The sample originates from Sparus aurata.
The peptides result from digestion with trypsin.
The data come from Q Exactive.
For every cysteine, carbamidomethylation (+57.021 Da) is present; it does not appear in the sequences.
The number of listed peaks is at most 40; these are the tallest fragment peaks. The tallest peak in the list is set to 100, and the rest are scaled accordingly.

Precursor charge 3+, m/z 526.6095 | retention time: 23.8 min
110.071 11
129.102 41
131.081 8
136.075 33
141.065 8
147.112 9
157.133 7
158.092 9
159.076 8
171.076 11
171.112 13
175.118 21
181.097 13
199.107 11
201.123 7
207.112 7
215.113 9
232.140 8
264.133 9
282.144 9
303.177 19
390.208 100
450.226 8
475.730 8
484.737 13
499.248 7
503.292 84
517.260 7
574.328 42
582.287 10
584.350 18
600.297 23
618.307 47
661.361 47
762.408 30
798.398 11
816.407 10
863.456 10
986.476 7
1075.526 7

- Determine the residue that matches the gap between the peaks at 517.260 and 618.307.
  It works out to 101.047, which fits threonine (T) (residue mass 101.048).

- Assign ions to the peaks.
  y1 +R at 175.118, y2 +G at 232.140, y3 +A at 303.177, y4 +S at 390.208, y5 +I at 503.292, y6 +A at 574.328, y7 +S at 661.361, y8 +T at 762.408, y9 +T at 863.456, b5 at 517.260, b6 +T at 618.307, b8 +PT at 816.407, b11 +TSA at 1075.526, y1-NH3 at 158.092, y2-NH3 at 215.113, b5-H2O at 499.248, b6-H2O at 600.297, b8-H2O at 798.398, b9-H2O++ at 450.226, b10-H2O at 986.476, int(SA-CO) at 131.081, int(SA-H2O) at 141.065, int(SA) at 159.076, int(TP-CO) at 171.112, int(TP-H2O) at 181.097, int(TP) at 199.107, int(IS) at 201.123

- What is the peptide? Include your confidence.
  KADTTTPTTSAISAGR (almost certain)

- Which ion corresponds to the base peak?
  The peak at m/z 390.208 is the ion y4, which here means the last 4 residues (SAGR), charge 1+.

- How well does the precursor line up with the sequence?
  A theoretical m/z of 526.6092 puts the error at +0.6 ppm.

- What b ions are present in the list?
  b5, b6, b8 and b11.